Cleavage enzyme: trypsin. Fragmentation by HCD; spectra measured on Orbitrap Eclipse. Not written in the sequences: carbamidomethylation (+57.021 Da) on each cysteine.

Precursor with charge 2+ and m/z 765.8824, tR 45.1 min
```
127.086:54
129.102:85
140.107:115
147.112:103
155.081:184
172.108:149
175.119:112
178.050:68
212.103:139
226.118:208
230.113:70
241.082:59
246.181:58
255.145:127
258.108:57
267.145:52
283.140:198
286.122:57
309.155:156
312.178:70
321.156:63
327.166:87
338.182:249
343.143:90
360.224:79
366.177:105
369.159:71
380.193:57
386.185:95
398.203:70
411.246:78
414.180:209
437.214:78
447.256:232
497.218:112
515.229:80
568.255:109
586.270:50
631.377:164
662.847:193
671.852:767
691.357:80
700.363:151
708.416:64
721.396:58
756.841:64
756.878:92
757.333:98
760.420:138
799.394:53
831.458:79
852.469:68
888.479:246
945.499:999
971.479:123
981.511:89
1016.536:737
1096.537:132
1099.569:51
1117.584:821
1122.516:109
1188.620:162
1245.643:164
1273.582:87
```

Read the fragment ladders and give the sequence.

A neutral mass of 1529.750 Da follows from the precursor at m/z 765.8824 with charge 2+.

y series read C-terminus first; origin at water plus a proton (19.018):
y1 147.112: +128.094 = K
y2 246.181: +99.069 = V
y3 360.224: +114.043 = N
y4 447.256: +87.032 = S
y? 631.377: +184.121 = a gap (could be A + L/I, in either order)
y? 760.420: +129.043 = E
y? 831.458: +71.038 = A
y? 888.479: +57.021 = G
y? 945.499: +57.020 = G
y? 1016.536: +71.037 = A
y? 1117.584: +101.048 = T
y? 1188.620: +71.036 = A
y? 1245.643: +57.023 = G
Delta (MH+ - last y): 285.11 = a gap, left open

b ions read from the N-terminal end; the starting point is a proton (1.007):
b? 286.122: +285.115 = a gap, left open
b? 343.143: +57.021 = G
b? 414.180: +71.037 = A
b? 515.229: +101.049 = T
b? 586.270: +71.041 = A

What the steps support is [285.115]GATAGGAE[184.121]SNVK; they leave the rest open.

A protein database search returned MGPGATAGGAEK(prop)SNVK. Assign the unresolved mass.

The gap of 285.115 is MGP, calculated 285.115.
The gap of 184.121 is K(prop), calculated 184.121.
Whole peptide: calculated 1529.751 Da, measured 1529.750.

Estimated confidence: good
Fragment ions:
945.499: y9
1117.584: y11
671.852: y14++
1016.536: y10
888.479: y8
447.256: y4
414.180: b5
226.118: int(PGA)
283.140: int(GPGA)
662.847: y14-H2O++
155.081: int(GP)
631.377: y5
1245.643: y13
1188.620: y12
700.363: y15++
212.103: int(GPG)
760.420: y6
497.218: b6-H2O
568.255: b7-H2O
147.112: y1
386.185: a5
756.878: prec-H2O++
343.143: b4
327.166: int(PGAT)
129.102: y1-H2O
691.357: y15-H2O++
515.229: b6
360.224: y3
831.458: y7
398.203: int(PGATA)
230.113: int(GAT)
246.181: y2
258.108: int(GAE)
286.122: b3
127.086: int(GP-CO)
1099.569: y11-H2O
586.270: b7